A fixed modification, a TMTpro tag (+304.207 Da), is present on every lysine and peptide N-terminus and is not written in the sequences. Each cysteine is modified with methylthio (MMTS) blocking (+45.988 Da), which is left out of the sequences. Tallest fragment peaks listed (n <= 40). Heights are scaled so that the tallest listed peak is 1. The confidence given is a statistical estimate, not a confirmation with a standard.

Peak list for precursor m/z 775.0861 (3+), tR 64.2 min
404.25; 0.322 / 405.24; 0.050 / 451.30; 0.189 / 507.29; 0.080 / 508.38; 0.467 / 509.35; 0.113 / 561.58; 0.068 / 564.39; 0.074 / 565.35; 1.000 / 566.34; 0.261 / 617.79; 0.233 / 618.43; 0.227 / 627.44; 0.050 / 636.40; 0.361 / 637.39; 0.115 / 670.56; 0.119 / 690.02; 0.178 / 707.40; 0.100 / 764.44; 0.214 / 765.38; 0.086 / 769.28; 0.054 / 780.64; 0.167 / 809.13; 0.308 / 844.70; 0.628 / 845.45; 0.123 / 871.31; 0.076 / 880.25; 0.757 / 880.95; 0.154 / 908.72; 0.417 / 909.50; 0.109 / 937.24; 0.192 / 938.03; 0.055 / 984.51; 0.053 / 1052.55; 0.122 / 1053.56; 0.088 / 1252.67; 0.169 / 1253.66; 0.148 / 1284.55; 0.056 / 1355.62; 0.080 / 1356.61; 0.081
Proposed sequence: VPATDTYSISGYGAAGGK
Posterior probability: 99%
Mods: only the fixed ones; Chemical formula: C91[13C]14H165N21[15N]4O33; Mass error: +0.5 ppm; Explained intensity: 88%; Cleavages seen: 10 of 17; Species: Homo sapiens; Measured neutral mass: 2322.236 Da; Residues whose order the peaks leave open: P2-Y7, S8-I9, G11-Y12
Fragment annotation: y3 565.35, b15^2+ 880.25, b14^2+ 844.70, y2 508.38, b16^2+ 908.72, y4 636.40, b1 404.25, b13^2+ 809.13, y3 isotope 566.34, b9-18^2+ 617.79, y4-18 618.43, y6 764.44, b17^2+ 937.24, y1 451.30, b11-18^2+ 690.02, b9 1252.67, b12^2+ 780.64, b9 isotope 1253.66, b7 1052.55, b10^2+ 670.56, y4 isotope 637.39, y2 isotope 509.35, y5 707.40, b7 isotope 1053.56, y6 isotope 765.38, precursor-18^3+ 769.28, y8 984.51, b1 isotope 405.24

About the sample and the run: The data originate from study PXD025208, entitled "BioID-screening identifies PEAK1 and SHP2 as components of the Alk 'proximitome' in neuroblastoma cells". The sample comes from Homo sapiens. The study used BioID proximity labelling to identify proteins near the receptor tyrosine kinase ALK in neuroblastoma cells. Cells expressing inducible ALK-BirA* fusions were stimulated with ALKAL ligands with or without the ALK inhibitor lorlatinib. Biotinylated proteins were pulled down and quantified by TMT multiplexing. Sample details: strain: neuroblastoma cell line expressing inducible ALK-BirA*; material: cells; extract: streptavidin pull-down of biotinylated proteins. Proteins were cut into peptides with trypsin. The measurements used Orbitrap Fusion Lumos as the mass spectrometer and CID for fragmentation. Fragment m/z values are accurate only to about 0.5.